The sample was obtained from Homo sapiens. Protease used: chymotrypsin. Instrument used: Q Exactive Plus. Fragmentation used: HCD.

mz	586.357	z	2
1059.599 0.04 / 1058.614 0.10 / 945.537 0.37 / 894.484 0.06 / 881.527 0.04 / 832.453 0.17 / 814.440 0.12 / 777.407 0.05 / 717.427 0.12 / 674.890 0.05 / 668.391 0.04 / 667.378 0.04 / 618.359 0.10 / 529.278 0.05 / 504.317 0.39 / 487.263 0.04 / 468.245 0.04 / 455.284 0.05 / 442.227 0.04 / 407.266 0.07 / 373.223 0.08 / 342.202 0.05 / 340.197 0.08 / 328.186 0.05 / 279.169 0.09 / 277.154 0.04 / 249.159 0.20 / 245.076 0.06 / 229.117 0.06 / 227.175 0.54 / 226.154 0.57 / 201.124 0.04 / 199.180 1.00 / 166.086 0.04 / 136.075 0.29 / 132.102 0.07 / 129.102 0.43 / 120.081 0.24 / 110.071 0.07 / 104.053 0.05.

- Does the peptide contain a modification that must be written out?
  Nope.

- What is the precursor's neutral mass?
  Using (m/z − 1.00728) × 2, the mass is 1170.699 Da.

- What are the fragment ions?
  a2 (199.18); int(PK) (226.15); b2 (227.18); y4 (504.32); y8 (945.54); F immonium (120.08); y7 (832.45); y6 (717.43); y7-H2O (814.44); y9 (1058.61); y5 (618.36); y2 (279.17); int(PKF) (373.22); int(NPK) (340.20); y1 (132.10); y3 (407.27); int(LD) (229.12); int(LDV) (328.19); int(LLD) (342.20); b4 (455.28); int(LD-CO) (201.12); b6 (668.39); int(LDVN) (442.23); int(NPKF) (487.26)

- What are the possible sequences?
  ILLDVNPKFL, probability 99%

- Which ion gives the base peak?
  The m/z 199.180 peak is a2, meaning the first 2 residues (IL), charge 1+, minus CO.